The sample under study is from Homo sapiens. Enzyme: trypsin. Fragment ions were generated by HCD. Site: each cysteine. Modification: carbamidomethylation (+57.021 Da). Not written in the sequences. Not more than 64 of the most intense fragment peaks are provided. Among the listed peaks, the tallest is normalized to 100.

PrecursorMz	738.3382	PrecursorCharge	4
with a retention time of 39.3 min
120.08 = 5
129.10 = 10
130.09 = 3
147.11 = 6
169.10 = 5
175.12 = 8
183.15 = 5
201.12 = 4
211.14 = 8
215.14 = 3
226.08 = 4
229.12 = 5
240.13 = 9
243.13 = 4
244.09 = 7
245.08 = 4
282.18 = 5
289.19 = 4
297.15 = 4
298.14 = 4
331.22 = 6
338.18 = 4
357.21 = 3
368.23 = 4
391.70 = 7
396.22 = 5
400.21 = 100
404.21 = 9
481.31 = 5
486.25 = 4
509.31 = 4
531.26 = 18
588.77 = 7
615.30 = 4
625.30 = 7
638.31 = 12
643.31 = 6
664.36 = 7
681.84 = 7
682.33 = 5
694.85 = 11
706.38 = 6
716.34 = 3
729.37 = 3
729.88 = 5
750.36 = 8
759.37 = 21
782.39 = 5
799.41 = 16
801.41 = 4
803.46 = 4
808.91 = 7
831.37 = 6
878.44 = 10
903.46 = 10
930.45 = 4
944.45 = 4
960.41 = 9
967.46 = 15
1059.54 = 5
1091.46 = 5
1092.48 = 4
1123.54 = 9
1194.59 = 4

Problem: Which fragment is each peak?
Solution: 120.08 = Imm-F; 175.12 = y1+; 201.12 = EV-CO internal; 215.14 = EL-CO internal; 229.12 = EV internal; 240.13 = b2-H2O+; 243.13 = EL internal; 244.09 = DQ internal; 245.08 = DE internal; 331.22 = y2+; 357.21 = b3+; 391.70 = y6-NH3++; 400.21 = y6++; 486.25 = b4+; 531.26 = y8++; 588.77 = y9++; 615.30 = b5+; 625.30 = PNQER internal; 638.31 = y10++; 694.85 = y11++; 716.34 = b6+; 750.36 = y12-H2O++; 759.37 = y12++; 782.39 = y6-NH3+; 799.41 = y6+; 808.91 = y13++; 831.37 = b7+; 930.45 = y15++; 960.41 = b8+; 1091.46 = b9+

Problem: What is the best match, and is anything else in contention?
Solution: KEVEETDEMDQVELVDFDPNQERR 99%

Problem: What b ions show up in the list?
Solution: b3, b4, b5, b6, b7, b8 and b9.

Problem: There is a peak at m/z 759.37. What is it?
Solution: That's y12++ at m/z 759.37, in other words the last 12 residues (ELVDFDPNQERR), charge 2+.

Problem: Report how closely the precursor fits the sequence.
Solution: Theoretical m/z = 738.3397, thus error = -2.1 ppm.

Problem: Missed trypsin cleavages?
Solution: 2, C-terminal to K1 and R23.